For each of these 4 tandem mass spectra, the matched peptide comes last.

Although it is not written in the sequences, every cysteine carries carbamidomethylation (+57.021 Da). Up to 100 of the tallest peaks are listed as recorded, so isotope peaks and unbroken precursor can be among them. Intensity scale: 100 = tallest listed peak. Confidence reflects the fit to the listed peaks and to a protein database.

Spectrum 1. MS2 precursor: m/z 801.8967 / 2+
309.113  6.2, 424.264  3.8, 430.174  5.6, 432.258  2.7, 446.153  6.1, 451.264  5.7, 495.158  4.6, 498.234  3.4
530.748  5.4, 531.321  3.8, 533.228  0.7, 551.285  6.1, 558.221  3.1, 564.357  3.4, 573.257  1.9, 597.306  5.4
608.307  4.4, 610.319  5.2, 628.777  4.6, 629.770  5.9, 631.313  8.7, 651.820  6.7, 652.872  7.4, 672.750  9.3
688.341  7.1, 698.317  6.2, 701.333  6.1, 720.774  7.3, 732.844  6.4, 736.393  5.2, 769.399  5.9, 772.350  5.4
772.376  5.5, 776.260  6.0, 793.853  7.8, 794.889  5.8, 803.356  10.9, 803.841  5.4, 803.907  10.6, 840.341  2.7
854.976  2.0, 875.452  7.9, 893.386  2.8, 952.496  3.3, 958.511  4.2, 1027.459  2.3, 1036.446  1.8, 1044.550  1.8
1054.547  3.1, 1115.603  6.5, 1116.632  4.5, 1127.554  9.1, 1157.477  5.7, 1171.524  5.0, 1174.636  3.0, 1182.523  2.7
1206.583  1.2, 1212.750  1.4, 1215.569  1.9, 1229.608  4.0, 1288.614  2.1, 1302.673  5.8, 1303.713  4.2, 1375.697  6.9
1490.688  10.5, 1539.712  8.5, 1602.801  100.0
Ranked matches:
* HYEQAVEQSVWVK (90%)
Peak labels: 875.452 = y7; 651.820 = y11 2+; 1302.673 = y11; 430.174 = b3; 1171.524 = b10; 531.321 = y4; 558.221 = b4; 840.341 = b7-NH3; 432.258 = y3

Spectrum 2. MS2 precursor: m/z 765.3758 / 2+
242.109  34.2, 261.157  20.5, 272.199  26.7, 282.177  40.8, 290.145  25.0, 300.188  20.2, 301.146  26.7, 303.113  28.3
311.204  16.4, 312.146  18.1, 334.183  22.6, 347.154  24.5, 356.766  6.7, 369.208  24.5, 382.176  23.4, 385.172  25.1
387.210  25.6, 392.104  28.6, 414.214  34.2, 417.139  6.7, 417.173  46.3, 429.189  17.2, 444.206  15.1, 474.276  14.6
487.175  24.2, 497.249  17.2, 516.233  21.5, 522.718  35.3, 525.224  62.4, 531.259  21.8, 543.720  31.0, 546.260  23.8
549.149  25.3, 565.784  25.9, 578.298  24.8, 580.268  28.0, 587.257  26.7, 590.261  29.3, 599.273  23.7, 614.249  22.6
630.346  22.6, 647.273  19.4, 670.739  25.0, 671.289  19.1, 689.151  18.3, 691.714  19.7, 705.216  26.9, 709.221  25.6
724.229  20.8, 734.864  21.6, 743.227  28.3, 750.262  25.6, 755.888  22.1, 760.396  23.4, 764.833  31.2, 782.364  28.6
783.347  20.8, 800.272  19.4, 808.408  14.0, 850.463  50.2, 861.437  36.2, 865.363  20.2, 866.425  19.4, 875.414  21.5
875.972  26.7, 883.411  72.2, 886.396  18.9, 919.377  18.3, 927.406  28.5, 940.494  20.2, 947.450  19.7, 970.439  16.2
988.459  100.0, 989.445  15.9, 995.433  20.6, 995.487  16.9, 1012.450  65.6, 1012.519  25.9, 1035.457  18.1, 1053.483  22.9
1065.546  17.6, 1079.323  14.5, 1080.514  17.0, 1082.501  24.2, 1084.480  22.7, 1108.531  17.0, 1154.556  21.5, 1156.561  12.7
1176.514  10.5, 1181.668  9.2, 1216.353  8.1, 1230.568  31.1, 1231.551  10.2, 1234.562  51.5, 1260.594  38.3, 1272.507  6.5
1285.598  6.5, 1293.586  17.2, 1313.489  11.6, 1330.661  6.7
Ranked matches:
* LSVFAETYENQTK (90%)
Peak labels: 883.411 = y7; 1012.450 = y8; 282.177 = b3-H2O; 1230.568 = y10; 782.364 = y6; 272.199 = a3; 1154.556 = b10; 995.433 = y8-NH3; 300.188 = b3

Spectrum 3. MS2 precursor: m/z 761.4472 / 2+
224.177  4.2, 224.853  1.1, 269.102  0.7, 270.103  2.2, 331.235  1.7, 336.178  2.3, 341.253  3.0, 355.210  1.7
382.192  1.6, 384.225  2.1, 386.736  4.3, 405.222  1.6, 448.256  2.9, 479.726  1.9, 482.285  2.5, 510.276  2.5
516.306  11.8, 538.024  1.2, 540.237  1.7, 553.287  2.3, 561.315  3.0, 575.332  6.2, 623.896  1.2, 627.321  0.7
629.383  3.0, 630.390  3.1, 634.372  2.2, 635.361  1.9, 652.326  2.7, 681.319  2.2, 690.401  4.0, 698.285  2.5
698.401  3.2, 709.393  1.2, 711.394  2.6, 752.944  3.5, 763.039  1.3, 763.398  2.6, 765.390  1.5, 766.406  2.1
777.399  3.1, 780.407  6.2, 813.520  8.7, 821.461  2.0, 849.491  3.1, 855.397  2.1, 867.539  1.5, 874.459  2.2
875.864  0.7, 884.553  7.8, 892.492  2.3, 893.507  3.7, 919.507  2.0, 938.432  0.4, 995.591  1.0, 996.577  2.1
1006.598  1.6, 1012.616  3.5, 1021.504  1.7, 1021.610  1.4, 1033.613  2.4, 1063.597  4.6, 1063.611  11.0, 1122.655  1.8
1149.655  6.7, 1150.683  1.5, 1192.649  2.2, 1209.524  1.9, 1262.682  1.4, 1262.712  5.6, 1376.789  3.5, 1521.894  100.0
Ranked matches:
* KLMHQAALLGQALK (99%)
Peak labels: 1521.894 = p; 516.306 = y5; 1063.611 = b10; 813.520 = y8; 884.553 = y9; 1149.655 = y11; 575.332 = y11 2+; 780.407 = b7; 1262.712 = b12; 224.177 = b2-H2O; 893.507 = b8; 752.944 = p-NH3 2+; 1012.616 = y10; 1376.789 = y13-NH3; 763.398 = b7-NH3; 510.276 = b4; 384.225 = int. QAAL; 331.235 = y3; 355.210 = b3-H2O; 1006.598 = b9; 382.192 = int. LMH; 867.539 = y9-NH3; 709.393 = b6; 995.591 = y10-NH3

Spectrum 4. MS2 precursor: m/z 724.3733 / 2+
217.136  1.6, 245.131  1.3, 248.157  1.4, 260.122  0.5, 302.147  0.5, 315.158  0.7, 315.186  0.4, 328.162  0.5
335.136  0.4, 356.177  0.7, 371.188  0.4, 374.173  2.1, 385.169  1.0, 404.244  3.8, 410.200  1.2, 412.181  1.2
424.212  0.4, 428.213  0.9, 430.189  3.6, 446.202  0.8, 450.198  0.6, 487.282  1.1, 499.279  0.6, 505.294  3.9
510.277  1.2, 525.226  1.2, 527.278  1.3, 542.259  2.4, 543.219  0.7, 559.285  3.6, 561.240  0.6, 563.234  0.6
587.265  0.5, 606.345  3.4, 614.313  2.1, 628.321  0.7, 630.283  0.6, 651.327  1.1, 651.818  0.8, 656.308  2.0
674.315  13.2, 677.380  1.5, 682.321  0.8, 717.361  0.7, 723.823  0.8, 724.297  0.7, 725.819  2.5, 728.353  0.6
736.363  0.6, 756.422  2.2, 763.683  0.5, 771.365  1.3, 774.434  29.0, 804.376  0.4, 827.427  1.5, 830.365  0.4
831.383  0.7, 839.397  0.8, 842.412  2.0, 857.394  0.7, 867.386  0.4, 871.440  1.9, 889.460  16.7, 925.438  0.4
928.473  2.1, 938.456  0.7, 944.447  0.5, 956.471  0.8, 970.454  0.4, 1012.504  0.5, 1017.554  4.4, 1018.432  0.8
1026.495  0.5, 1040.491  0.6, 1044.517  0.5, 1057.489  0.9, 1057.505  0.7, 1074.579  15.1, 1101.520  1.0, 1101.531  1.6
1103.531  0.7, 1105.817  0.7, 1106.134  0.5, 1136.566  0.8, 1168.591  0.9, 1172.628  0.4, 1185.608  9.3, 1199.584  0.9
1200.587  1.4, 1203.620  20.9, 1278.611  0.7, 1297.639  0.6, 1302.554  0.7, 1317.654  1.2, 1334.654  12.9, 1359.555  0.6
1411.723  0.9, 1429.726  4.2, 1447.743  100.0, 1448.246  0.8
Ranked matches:
* LMEGKDPATTGVTK (99%)
Peak labels: 1447.743 = p; 774.434 = y8; 1203.620 = y12; 889.460 = y9; 1074.579 = y11; 674.315 = b6; 1334.654 = y13; 1185.608 = y12-H2O; 1017.554 = y10; 505.294 = y5; 404.244 = y4; 430.189 = int. EGKD; 559.285 = b5; 606.345 = y6; 542.259 = b5-NH3; 756.422 = y8-H2O; 374.173 = b3; 842.412 = b8; 656.308 = b6-H2O; 871.440 = y9-H2O; 217.136 = a2; 677.380 = y7; 1200.587 = b12; 248.157 = y2; 245.131 = b2; 527.278 = int. PATTGV; 771.365 = b7; 651.327 = b13 2+; 487.282 = y5-H2O; 1101.520 = b11; 385.169 = int. DPAT; 428.213 = int. PATTG; 446.202 = int. MEGK; 1026.495 = b10-H2O; 260.122 = int. TTG; 371.188 = int. PATT; 925.438 = b9-H2O

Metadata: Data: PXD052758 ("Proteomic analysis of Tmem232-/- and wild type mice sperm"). The sample was taken from Mus musculus. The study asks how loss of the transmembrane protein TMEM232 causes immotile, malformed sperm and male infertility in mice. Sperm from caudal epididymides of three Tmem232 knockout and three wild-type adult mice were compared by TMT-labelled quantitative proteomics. The enzyme used for digestion was trypsin. Instrument: timsTOF Pro. Charge deconvolution was applied to those fragments whose charge was readable.